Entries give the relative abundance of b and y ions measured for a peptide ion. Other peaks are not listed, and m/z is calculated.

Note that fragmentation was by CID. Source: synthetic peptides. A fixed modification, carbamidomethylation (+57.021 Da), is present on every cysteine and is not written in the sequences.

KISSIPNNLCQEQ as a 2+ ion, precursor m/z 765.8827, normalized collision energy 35
370.719 10 b7²⁺
416.250 20 b4
427.740 10 b8²⁺
484.282 10 b9²⁺
529.334 579 b5
564.208 50 y4
626.387 20 b6
628.327 10 b11²⁺
677.292 30 y5
692.848 190 b12²⁺
740.430 30 b7
791.335 20 y6
854.473 30 b8
905.378 20 y7
967.557 90 b9
1002.431 999 y8
1115.515 20 y9
1127.588 30 b10
1202.547 10 y10
1255.646 50 b11
1289.579 10 y11
1384.689 60 b12

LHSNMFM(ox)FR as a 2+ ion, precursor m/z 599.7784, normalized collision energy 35
251.150 400 b2
322.187 20 y2
338.182 60 b3
452.225 20 b4
469.223 40 y3
543.236 450 y8²⁺
583.266 100 b5
616.291 110 y4
730.334 20 b6
747.332 50 y5
861.375 210 y6
877.370 30 b7
948.407 999 y7
1024.438 20 b8

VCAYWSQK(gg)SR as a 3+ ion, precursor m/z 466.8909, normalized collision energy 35
175.119 50 y1
252.648 20 y3²⁺
260.106 180 b2
262.151 220 y2
316.677 70 y4²⁺
331.143 90 b3
360.193 160 y5²⁺
453.233 240 y6²⁺
494.207 70 b4
504.289 380 y3
534.765 190 y7²⁺
569.261 70 b8²⁺
570.283 999 y8²⁺
612.777 40 b9²⁺
632.347 200 y4
650.299 549 y9²⁺
680.286 120 b5
719.379 130 y5
767.318 20 b6
905.459 40 y6

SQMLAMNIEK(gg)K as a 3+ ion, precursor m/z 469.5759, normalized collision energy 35
147.113 20 y1
195.129 20 y2²⁺
216.098 200 b2
316.192 60 y4²⁺
347.138 70 b3
373.214 120 y5²⁺
389.251 170 y2
438.734 110 y6²⁺
460.222 240 b4
474.253 10 y7²⁺
518.293 310 y3
531.260 240 b5
596.315 999 y9²⁺
630.807 20 b10²⁺
631.377 110 y4
662.300 60 b6
745.420 50 y5
776.343 120 b7
947.498 10 y7

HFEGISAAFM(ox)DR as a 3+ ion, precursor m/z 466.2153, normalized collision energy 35
175.119 11 y1
290.146 63 y2
292.645 137 b5²⁺
328.147 179 y5²⁺
336.161 53 b6²⁺
363.666 158 y6²⁺
371.680 242 b7²⁺
407.198 999 b8²⁺
414.177 42 b3
437.181 137 y3
471.199 21 b4
480.732 74 b9²⁺
554.250 116 b10²⁺
584.250 789 y4
611.763 21 b11²⁺
655.287 252 y5
671.315 105 b6
726.324 32 y6
742.352 210 b7
813.389 105 b8